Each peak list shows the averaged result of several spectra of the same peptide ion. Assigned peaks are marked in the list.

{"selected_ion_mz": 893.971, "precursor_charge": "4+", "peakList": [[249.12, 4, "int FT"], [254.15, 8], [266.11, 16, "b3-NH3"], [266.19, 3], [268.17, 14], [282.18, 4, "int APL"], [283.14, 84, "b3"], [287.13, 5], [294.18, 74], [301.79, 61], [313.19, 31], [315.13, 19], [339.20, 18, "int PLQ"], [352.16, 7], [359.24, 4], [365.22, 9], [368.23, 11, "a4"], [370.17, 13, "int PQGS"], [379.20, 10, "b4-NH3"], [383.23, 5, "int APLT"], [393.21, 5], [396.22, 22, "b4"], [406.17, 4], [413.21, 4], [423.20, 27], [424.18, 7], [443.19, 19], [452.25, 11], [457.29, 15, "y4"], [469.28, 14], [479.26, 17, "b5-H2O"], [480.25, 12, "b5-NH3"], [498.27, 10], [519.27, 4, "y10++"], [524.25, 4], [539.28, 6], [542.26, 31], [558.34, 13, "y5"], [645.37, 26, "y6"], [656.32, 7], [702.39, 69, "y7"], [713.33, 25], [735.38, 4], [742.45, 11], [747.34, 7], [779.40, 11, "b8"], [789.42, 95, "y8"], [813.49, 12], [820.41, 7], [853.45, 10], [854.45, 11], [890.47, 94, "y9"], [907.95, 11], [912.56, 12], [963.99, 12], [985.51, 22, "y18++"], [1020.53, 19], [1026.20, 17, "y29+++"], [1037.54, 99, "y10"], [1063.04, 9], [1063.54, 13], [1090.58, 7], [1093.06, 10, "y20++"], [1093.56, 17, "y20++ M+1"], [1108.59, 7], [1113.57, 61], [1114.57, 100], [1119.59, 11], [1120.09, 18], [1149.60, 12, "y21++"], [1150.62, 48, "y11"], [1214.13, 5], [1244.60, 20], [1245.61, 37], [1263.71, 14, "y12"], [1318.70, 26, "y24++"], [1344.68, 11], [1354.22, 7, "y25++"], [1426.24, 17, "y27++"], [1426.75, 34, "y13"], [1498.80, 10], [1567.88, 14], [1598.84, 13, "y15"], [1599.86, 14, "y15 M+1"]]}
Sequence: NAPLTPQGSAPLQLSQPHHTAYIIFTSGSTGRPK
Confidence: almost certain
Mods: none | Monoisotopic mass: 3571.8536 Da | Intensity explained: 51% | Protein: Enterobactin synthase component F (entF, P11454) | Order taken from the database: N1-P3, P6-Q7, P11-Q13, S15-Q16, P17-H19, T20-A21, G31-K34

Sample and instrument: Derived from Escherichia coli. How were the ions fragmented? By HCD.